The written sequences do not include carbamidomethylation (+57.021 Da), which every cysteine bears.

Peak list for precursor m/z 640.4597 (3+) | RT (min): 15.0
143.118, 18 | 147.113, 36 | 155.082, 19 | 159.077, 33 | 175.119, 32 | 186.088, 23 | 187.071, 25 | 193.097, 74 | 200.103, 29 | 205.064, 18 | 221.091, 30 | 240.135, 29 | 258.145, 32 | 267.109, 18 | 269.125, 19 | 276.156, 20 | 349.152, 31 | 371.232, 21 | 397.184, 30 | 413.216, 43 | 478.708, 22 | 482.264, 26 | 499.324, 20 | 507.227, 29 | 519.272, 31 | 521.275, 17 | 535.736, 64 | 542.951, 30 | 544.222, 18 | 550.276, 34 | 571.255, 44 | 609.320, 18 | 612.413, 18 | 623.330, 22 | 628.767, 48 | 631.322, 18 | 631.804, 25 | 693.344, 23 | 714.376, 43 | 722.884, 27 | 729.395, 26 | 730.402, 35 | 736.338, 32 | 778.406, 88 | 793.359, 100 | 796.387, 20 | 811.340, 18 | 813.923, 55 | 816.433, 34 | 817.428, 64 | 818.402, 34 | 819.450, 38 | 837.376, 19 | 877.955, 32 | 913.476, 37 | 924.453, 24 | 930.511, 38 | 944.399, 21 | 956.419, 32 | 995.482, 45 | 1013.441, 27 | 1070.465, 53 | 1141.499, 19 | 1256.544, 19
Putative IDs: unidentified
Observed mass: 1918.357 Da

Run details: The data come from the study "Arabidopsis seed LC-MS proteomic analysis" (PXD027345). The sample under study is from Arabidopsis thaliana. Experimental condition: strain: Columbia-0; material: germinating seeds; genotype: wild type; extract: total protein, chloroform/methanol precipitation, tryptic digest. Protein digestion was performed with trypsin. Acquisition: HCD on Q Exactive HF.